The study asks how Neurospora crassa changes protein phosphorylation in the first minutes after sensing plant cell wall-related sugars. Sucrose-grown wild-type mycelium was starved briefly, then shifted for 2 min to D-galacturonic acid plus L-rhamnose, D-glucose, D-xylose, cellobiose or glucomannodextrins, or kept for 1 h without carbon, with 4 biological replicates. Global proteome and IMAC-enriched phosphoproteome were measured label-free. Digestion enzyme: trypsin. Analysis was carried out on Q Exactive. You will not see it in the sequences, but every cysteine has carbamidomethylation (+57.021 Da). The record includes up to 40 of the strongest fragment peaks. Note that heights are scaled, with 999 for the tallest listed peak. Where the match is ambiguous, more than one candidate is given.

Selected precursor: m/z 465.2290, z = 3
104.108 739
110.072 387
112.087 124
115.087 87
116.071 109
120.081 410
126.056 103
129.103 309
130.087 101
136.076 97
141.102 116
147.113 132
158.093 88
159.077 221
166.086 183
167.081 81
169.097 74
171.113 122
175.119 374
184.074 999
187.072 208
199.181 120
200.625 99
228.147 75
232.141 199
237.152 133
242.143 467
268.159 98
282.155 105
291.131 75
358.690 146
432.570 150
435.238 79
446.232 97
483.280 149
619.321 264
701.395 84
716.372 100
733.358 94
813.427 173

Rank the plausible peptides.
RSRT[+79.9663]PPPSPYR (fairly high)

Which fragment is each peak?
112.087: R-NH3 immonium, 136.076: Y immonium, 158.093: y1-NH3, 175.119: y1, 200.625: b3²⁺, 242.143: b4-H3PO4²⁺, 291.131: b4²⁺, 358.690: y6²⁺, 432.570: parent-H3PO4³⁺, 435.238: y3, 483.280: b4-H3PO4, 619.321: y5, 716.372: y6, 813.427: y7

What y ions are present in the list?
y1, y3, y5, y6 and y7.